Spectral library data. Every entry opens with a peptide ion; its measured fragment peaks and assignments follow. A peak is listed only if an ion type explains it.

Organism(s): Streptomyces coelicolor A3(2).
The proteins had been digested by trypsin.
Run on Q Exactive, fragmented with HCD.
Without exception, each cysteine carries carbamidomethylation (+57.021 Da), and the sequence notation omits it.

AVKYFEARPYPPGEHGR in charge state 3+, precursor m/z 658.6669
110.071	472	imm H
112.086	144	imm R-NH3
120.080	297	imm F
136.075	269	imm Y
143.117	511	a2
158.092	96	y1-NH3
171.111	51	b2
175.117	413	y1
195.087	41	internal-HG
228.144	42	internal-AR
249.121	43	internal-FE-CO
277.116	58	internal-FE
283.141	169	internal-YF-CO
311.135	98	internal-YF
326.659	41	y6 2+
348.154	45	internal-FEA
352.172	58	y3-NH3
369.196	334	y3
375.186	117	y7 2+
462.267	129	b4
504.251	46	internal-FEAR
610.298	43	y11-NH3 2+
618.809	361	y11 2+
635.288	54	y6-NH3
652.313	273	y6
683.336	189	y12 2+
748.354	46	y13-NH3 2+
749.362	334	y7
756.865	596	y13 2+
757.365	659	y13 2+ 13C
838.395	999	y14 2+
902.443	378	y15 2+
1009.481	420	y9
Assignment confidence: 99%

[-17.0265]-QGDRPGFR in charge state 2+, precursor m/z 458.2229
112.086	288	imm R-NH3
120.080	524	imm F
127.086	42	internal-PG-CO
141.065	52	a2
155.080	135	internal-PG
157.107	44	y1-H2O
158.091	275	y1-NH3
169.059	82	b2
175.118	541	y1
177.101	65	internal-GF-CO
205.095	31	internal-GF
238.632	164	y4 2+
284.085	112	b3
302.147	45	internal-PGF
305.158	70	y2-NH3
308.169	96	y5-NH3 2+
316.682	394	y5 2+
322.185	84	y2
362.179	57	y3-NH3
379.206	241	y3
412.190	132	a4
423.159	105	b4-NH3
440.185	304	b4
449.214	35	prec-H2O 2+
476.258	999	y4
566.262	64	a6
594.258	227	b6
615.327	32	y5-NH3
713.330	301	a7
741.322	96	b7
Assignment confidence: 99%

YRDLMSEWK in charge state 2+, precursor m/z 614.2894
102.054	101	imm E
112.086	26	imm R-NH3
129.101	484	y1-H2O
130.085	377	y1-NH3
136.075	226	imm Y
147.112	263	y1
159.090	999	imm W
303.142	158	b2-NH3
316.164	90	y2-NH3
320.169	56	b2
333.190	250	y2
418.169	134	b3-NH3
435.197	131	b3
444.224	25	y3-H2O
520.281	53	a4
531.251	60	b4-NH3
548.279	58	b4
651.321	48	a5
679.318	96	b5
738.353	80	a6
748.339	95	b6-H2O
766.346	119	b6
867.395	514	a7
877.380	51	b7-H2O
895.388	634	b7
1053.475	123	a8
1081.464	67	b8
Assignment confidence: 99%